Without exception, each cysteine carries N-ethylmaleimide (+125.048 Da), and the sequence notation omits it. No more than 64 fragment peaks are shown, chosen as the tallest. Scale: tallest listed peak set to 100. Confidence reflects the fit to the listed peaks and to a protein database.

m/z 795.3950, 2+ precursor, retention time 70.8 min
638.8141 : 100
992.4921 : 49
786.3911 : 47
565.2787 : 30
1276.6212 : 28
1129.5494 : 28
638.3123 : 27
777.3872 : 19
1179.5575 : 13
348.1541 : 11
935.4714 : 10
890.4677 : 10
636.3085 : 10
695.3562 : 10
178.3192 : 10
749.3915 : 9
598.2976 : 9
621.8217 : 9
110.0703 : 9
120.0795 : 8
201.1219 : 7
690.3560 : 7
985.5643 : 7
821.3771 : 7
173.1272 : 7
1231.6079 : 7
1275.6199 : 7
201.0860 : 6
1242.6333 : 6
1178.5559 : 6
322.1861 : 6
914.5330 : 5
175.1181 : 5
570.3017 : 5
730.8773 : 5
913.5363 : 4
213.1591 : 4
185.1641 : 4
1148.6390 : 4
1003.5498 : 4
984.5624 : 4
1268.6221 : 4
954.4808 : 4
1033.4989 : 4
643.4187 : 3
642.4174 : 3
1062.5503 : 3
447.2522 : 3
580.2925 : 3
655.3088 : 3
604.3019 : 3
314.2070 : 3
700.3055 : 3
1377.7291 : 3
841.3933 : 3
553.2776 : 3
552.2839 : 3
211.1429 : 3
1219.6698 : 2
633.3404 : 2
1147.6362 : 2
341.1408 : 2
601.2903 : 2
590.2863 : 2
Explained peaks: immonium H = 110.07, immonium F = 120.08, y1 = 175.12, b2 = 201.09, y2 = 322.19, b3 = 348.15, y9(2+) = 565.28, a5 = 570.30, b5 = 598.30, y10(2+) = 621.82, y5 = 636.31, y11(2+) = 695.36, y12(2+) = 730.88, y6 = 749.39, parent-H2O(2+) = 786.39, b7 = 841.39, y7 = 935.47, b8 = 954.48, y8 = 992.49, y9 = 1129.55, y10 = 1242.63
Assignment: EAFLHGWIGQEFR
Match confidence: 99%
Chemical formula: C75H104N20O19
Calculated monoisotopic mass: 1588.7787 Da
Precursor error: -2.0 ppm
Share of listed intensity explained: 44%
Bond coverage: 10 of 12
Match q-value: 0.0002

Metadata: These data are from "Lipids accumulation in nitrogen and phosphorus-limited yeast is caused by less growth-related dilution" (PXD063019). Species listed for the study: Yarrowia lipolytica and Rhodotorula toruloides. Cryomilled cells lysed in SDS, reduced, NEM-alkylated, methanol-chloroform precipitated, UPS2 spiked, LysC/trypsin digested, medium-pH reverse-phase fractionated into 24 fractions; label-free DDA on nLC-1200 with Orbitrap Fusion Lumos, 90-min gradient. Experimental condition: strain: IFO0880; material: cells; method: label-free data-dependent acquisition, Orbitrap Fusion Lumos. Proteins were proteolysed with trypsin. Fragmentation = HCD.